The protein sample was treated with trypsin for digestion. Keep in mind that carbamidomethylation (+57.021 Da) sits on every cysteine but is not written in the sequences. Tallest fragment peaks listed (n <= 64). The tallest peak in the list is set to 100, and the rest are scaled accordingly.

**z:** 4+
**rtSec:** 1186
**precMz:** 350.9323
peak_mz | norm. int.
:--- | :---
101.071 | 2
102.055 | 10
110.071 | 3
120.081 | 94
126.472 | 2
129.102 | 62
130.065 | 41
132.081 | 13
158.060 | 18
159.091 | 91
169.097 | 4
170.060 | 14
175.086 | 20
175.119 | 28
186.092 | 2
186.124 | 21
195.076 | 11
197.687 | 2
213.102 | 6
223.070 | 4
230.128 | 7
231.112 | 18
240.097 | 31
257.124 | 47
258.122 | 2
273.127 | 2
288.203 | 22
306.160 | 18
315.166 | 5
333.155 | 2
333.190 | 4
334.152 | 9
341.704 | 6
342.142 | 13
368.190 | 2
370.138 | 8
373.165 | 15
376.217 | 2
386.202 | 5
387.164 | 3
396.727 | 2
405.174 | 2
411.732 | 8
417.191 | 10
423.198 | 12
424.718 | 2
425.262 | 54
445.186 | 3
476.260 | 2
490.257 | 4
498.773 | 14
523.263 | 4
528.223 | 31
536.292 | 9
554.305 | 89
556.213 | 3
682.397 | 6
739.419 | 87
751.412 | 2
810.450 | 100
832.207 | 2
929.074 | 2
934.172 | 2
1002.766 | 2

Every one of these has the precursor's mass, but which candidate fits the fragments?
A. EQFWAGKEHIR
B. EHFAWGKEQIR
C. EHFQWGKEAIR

A; EQFWAGKEHIR.

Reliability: 99%
Interpreted peaks: Imm-Q (101.071) | a1 (102.055) | Imm-H (110.071) | Imm-F (120.081) | Imm-W (159.091) | y1 (175.119) | internal GK (186.124) | internal WA-CO (230.128) | b2-H2O (240.097) | internal WA (258.122) | y2 (288.203) | internal FW-CO (306.160) | internal GKE (315.166) | y5-NH3^2 (333.190) | internal FW (334.152) | y5^2 (341.704) | internal AGKE (386.202) | b3-H2O (387.164) | y7-H2O^2 (396.727) | b3 (405.174) | y3 (425.262) | y8-NH3^2 (490.257) | y8^2 (498.773) | y4-H2O (536.292) | y4 (554.305) | y5 (682.397) | y6 (739.419) | y7 (810.450)